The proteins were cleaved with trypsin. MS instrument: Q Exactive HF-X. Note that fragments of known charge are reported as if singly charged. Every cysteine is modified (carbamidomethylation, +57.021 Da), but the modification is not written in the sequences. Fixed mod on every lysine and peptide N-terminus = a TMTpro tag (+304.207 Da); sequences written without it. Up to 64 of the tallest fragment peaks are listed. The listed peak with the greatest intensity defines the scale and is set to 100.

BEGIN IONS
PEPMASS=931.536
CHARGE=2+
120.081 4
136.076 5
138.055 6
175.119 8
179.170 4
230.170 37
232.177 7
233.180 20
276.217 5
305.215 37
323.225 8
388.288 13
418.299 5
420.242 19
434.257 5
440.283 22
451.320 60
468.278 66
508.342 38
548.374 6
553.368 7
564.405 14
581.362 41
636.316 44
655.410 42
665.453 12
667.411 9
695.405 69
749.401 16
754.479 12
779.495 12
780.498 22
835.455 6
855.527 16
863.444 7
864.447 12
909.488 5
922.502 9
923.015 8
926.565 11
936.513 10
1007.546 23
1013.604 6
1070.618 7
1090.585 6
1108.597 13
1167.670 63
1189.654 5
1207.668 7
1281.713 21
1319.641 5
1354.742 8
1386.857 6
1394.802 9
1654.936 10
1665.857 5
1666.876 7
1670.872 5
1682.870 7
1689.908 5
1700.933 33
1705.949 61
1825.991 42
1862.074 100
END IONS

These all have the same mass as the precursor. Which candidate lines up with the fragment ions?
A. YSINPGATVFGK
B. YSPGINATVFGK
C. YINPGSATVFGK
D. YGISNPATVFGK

Answer: C
The number of matched b and y ions is 13 for A, 13 for B, 19 for C and 13 for D.

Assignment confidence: confident, 99%
Ions assigned: 1862.074 p, 695.405 b3, 468.278 b1, 1167.670 y9, 451.320 y1, 655.410 y3, 581.362 b2, 508.342 y2, 305.215 tag ion, 1007.546 b7, 440.283 a1, 1281.713 y10, 855.527 y5, 1108.597 b8, 754.479 y4, 926.565 y6, 936.513 b6, 667.411 a3, 1394.802 y11, 1354.742 b10, 1070.618 y8, 553.368 a2, 1207.668 b9, 1090.585 b8-H2O, 1013.604 y7, 1189.654 b9-H2O, 136.076 immonium Y, 120.081 immonium F